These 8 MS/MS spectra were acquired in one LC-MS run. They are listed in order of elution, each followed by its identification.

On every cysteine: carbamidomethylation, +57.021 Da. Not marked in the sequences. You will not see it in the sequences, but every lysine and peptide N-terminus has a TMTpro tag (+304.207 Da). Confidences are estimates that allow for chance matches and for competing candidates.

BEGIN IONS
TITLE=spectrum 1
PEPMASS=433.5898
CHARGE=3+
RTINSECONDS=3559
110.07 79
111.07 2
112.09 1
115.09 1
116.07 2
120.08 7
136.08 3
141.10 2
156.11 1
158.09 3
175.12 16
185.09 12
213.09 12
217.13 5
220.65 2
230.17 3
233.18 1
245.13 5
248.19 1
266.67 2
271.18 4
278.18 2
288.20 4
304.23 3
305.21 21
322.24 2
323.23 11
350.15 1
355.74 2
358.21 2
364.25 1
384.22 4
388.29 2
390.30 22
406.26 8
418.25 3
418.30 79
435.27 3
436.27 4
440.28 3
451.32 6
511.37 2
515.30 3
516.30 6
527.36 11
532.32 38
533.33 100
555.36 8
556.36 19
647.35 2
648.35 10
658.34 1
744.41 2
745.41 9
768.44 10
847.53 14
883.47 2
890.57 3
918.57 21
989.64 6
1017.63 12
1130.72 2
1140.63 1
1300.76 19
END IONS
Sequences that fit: {"LHPDPFLR": "high"}
Formula: C55[13C]7H96N14[15N]2O14 | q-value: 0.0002 | Order taken from the database: none
Fragment matches: 110.07 imm. H; 418.30 b1; 532.32 y4; 390.30 a1; 305.21 whole tag; 175.12 y1; 213.09 int(PD); 185.09 int(PD-CO); 527.36 a2; 555.36 b2; 120.08 imm. F; 217.13 int(PF-CO); 245.13 int(PF); 271.18 y2-NH3; 288.20 y2; 384.22 b4^2; 158.09 y1-NH3; 435.27 y3; 515.30 y4-NH3; 418.25 y3-NH3; 358.21 int(PFL); 647.35 y5; 266.67 y4^2; 744.41 y6; 278.18 b2^2; 350.15 int(HPD); 112.09 imm. R-NH3

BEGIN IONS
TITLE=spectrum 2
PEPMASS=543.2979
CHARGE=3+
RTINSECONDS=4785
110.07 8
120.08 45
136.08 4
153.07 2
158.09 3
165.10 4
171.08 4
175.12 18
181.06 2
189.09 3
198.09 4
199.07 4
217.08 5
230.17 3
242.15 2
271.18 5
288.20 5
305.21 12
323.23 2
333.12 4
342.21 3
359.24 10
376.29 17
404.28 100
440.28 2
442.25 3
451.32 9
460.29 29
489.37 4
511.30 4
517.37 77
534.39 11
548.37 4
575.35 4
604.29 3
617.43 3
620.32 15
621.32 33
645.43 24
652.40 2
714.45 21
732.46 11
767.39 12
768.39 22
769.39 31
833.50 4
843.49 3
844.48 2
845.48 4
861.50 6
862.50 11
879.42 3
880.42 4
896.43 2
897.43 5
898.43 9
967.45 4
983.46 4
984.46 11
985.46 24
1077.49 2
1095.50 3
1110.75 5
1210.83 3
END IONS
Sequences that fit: {"VLQSEFCTAIR": "high"}
Formula: C65[13C]7H119N17[15N]2O21S | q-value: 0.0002 | Order taken from the database: none
Fragment matches: 404.28 b1; 517.37 b2; 120.08 imm. F; 460.29 y4; 645.43 b3; 714.45 b4-H2O; 175.12 y1; 376.29 a1; 620.32 y5; 767.39 y6; 305.21 whole tag; 732.46 b4; 359.24 y3; 861.50 b5; 217.08 int(SE); 288.20 y2; 271.18 y2-NH3; 199.07 int(SE-H2O); 489.37 a2; 833.50 a5; 333.12 int(CTA); 983.46 y8; 189.09 int(SE-CO); 617.43 a3; 843.49 b5-H2O; 342.21 y3-NH3; 158.09 y1-NH3; 604.29 y10-NH3^2; 896.43 y7; 242.15 int(LQ)

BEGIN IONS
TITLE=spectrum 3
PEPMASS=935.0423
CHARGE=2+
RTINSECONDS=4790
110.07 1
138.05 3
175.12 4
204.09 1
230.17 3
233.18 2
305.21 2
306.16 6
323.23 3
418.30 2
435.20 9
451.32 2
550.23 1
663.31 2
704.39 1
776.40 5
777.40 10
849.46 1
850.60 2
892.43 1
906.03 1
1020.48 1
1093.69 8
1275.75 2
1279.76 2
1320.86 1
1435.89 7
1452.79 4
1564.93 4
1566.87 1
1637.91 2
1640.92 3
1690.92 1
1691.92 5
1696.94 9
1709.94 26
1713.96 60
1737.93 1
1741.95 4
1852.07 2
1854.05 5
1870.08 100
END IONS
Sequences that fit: {"LKQDILDEMR": "fairly high"}
Formula: C69[13C]14H143N17[15N]4O24S | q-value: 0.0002 | Order taken from the database: Q3-D4
Fragment matches: 435.20 y3; 1093.69 b4; 306.16 y2; 776.40 y6; 175.12 y1; 305.21 whole tag; 418.30 b1; 850.60 b2; 663.31 y5; 550.23 y4

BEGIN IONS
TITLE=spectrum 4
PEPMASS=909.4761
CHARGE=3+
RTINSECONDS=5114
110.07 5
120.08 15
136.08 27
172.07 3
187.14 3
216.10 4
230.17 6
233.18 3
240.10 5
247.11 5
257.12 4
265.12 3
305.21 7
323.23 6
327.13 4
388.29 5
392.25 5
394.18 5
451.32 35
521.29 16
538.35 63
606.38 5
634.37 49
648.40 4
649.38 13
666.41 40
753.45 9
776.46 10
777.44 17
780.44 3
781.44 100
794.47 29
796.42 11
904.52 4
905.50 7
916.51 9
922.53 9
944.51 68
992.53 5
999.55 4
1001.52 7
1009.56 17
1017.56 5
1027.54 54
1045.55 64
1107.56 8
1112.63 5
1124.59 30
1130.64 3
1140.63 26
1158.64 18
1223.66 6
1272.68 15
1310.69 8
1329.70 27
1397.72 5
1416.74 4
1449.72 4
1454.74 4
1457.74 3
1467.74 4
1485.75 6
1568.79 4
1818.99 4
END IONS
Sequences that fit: {"SELFYTLNGSSVDSQQQSK": "high"}
Formula: C106[13C]14H190N26[15N]4O41 | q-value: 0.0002 | Order taken from the database: none
Fragment matches: 781.44 b4; 944.51 b5; 1045.55 b6; 538.35 y2; 1027.54 b6-H2O; 634.37 b3; 666.41 y3; 451.32 y1; 1124.59 y7; 794.47 y4; 1329.70 b9; 136.08 imm. Y; 1140.63 b7-H2O; 1158.64 b7; 1009.56 y6; 777.44 y4-NH3; 521.29 b2; 1272.68 b8; 120.08 imm. F; 649.38 y3-NH3; 776.46 y4-H2O; 753.45 a4; 916.51 a5; 922.53 y5; 1107.56 y7-NH3; 1310.69 y9; 905.50 y5-NH3; 305.21 whole tag; 1223.66 y8; 1485.75 b11-H2O; 1397.72 y10; 247.11 int(YT-H2O); 606.38 a3; 1017.56 a6; 392.25 b1; 992.53 y6-NH3; 904.52 y5-H2O; 1416.74 b10; 1454.74 y11; 648.40 y3-H2O; 257.12 int(QQ); 216.10 int(SQ); 1568.79 y12; 172.07 int(NG); 1130.64 a7; 265.12 int(YT)

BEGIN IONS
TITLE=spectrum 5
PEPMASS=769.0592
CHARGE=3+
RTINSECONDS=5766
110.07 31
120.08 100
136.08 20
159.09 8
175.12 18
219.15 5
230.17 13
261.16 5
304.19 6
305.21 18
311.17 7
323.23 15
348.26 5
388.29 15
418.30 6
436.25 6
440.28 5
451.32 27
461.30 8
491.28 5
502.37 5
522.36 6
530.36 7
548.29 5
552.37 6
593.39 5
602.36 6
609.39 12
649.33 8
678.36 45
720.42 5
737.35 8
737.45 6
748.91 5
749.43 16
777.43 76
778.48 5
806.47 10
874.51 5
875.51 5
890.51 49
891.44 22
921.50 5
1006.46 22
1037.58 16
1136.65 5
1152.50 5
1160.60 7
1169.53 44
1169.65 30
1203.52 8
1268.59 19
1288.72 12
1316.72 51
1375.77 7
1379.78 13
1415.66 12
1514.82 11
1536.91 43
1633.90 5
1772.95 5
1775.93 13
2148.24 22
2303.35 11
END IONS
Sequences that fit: {"MQGGVLFVYDNQTMLER": "high"}
Formula: C95[13C]7H162N24[15N]2O30S2 | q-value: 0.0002 | Order taken from the database: Q2-G4, N11-Q12, M14-E16
Fragment matches: 120.08 imm. F; 777.43 b5; 890.51 b6; 678.36 b4; 1169.53 y9; 891.44 y7; 1006.46 y8; 136.08 imm. Y; 1268.59 y10; 175.12 y1; 305.21 whole tag; 749.43 a5; 1037.58 b7; 1415.66 y11; 649.33 y5; 436.25 b1; 1152.50 y9-NH3; 1136.65 b8; 261.16 int(LF); 548.29 y4

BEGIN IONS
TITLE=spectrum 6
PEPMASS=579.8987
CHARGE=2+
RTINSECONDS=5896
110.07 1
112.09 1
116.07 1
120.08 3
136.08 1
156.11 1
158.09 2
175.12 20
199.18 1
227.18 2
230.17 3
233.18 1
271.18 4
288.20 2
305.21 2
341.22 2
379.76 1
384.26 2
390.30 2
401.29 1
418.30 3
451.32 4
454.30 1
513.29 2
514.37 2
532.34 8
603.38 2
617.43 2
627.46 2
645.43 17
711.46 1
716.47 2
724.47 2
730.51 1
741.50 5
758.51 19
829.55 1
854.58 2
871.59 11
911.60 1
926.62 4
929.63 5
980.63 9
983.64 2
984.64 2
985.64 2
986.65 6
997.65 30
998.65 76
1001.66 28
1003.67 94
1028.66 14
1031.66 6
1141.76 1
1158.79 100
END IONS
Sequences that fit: {"LNLLLLR": "fairly high", "LNLILLR": "very low"}
Formula: C48[13C]7H100N12[15N]2O12 | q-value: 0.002 | Order taken from the database: none
Fragment matches (best match): 1158.79 precursor; 175.12 y1; 758.51 b4; 645.43 b3; 871.59 b5; 532.34 b2; 741.50 y6; 271.18 y2-NH3; 418.30 b1; 158.09 y1-NH3; 305.21 whole tag; 617.43 a3; 724.47 y6-NH3; 341.22 int(NLL); 288.20 y2; 384.26 y3-NH3; 627.46 y5; 514.37 y4; 390.30 a1; 730.51 a4; 401.29 y3; 112.09 imm. R-NH3; 454.30 int(NLLL)

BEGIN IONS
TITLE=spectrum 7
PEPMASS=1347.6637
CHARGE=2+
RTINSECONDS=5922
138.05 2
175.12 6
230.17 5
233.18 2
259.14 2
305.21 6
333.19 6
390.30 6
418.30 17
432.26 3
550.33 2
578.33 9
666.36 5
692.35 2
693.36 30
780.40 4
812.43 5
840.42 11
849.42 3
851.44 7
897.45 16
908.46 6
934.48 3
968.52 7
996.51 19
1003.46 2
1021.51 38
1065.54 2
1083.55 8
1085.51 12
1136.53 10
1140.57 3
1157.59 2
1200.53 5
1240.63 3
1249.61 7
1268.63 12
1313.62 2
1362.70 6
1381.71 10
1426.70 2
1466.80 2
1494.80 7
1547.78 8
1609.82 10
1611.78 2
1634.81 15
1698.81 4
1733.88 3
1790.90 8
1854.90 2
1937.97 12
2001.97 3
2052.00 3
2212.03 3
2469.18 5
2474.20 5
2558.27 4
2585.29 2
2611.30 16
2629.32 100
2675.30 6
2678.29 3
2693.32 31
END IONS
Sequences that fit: {"LCDFGVSGQLIDSM[Oxidation]ANSFVGTR": "high"}
Formula: C109[13C]7H185N29[15N]2O38S2 | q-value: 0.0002 | Order taken from the database: S13-M14, S17-F18, G20-T21
Fragment matches: 1021.51 y10-CH4SO; 693.36 b3; 996.51 b6; 418.30 b1; 897.45 b5; 1634.81 y16-CH4SO; 1085.51 y10; 1937.97 y19-CH4SO; 1268.63 b9; 840.42 b4; 1136.53 y11-CH4SO; 1609.82 b12; 1381.71 b10; 578.33 b2; 1083.55 b7; 1547.78 y15-CH4SO; 1790.90 y18-CH4SO; 1494.80 b11; 968.52 a6; 1249.61 y12-CH4SO; 851.44 y8; 1362.70 y13-CH4SO; 390.30 a1; 305.21 whole tag; 175.12 y1; 333.19 y3; 812.43 a4; 1200.53 y11; 666.36 y6; 780.40 y7; 1698.81 y16; 1140.57 b8; 934.48 y9-CH4SO; 1733.88 y17-CH4SO; 432.26 y4; 1240.63 a9; 2001.97 y19; 2052.00 b17-CH4SO; 1313.62 y12; 1426.70 y13; 1611.78 y15; 550.33 a2; 1065.54 b7-H2O; 1854.90 y18; 259.14 y2-NH3; 1466.80 a11

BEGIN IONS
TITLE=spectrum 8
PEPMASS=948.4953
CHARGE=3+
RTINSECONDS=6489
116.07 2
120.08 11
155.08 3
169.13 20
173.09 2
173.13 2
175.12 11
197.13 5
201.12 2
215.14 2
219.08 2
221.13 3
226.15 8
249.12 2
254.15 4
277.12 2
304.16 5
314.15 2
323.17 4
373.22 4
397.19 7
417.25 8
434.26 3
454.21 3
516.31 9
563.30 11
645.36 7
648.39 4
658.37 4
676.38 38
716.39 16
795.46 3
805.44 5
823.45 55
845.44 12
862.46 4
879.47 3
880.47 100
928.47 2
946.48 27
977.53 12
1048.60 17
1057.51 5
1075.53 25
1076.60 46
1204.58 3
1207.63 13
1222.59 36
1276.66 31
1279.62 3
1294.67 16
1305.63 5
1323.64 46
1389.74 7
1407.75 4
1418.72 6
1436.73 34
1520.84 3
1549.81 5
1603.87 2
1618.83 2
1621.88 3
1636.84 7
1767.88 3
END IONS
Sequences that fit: {"EEIFGPVMSILTFETEAEVLER": "high"}
Formula: C122[13C]7H204N26[15N]2O41S | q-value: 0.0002 | Order taken from the database: none
Fragment matches: 880.47 b5; 823.45 b4; 1323.64 y11; 1076.60 b7; 676.38 b3; 1222.59 y10; 1436.73 y12; 1276.66 b9-H2O; 946.48 y8; 1075.53 y9; 169.13 int(PV-CO); 1048.60 a7; 716.39 y6; 1294.67 b9; 1207.63 b8; 977.53 b6; 845.44 y7; 175.12 y1; 120.08 imm. F; 563.30 b2; 516.31 y4; 417.25 y3; 1389.74 b10-H2O; 645.36 y5; 1636.84 y14; 1418.72 y12-H2O; 1057.51 y9-H2O; 1305.63 y11-H2O; 304.16 y2; 805.44 b4-H2O; 197.13 int(PV); 1549.81 y13; 1407.75 b10; 862.46 b5-H2O; 658.37 b3-H2O; 254.15 int(GPV); 648.39 a3; 155.08 int(GP); 434.26 b1; 795.46 a4; 1520.84 b11; 221.13 int(TF-CO); 1767.88 y15; 1621.88 b12; 1204.58 y10-H2O; 215.14 int(LT); 219.08 int(MS); 249.12 int(TF); 173.13 int(SI-CO); 1603.87 b12-H2O; 1618.83 y14-H2O; 277.12 int(FE); 928.47 y8-H2O; 201.12 int(SI)

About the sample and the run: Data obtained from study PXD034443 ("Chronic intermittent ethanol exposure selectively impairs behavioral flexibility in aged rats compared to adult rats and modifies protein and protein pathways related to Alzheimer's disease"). Sampled organism(s): Rattus norvegicus. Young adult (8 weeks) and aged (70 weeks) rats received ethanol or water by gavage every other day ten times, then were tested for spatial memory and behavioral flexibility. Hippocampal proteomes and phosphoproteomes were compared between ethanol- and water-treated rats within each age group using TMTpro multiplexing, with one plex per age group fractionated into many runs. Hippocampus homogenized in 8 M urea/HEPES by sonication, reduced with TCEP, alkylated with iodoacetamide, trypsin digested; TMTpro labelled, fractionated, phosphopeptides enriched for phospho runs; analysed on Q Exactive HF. The sample: material: hippocampus; time: young adult (8 weeks old at start); tmt mix: ethanol gavage and water gavage rats; fraction: 6. Enzyme used for proteolysis: trypsin. For these measurements the instrument was Q Exactive HF.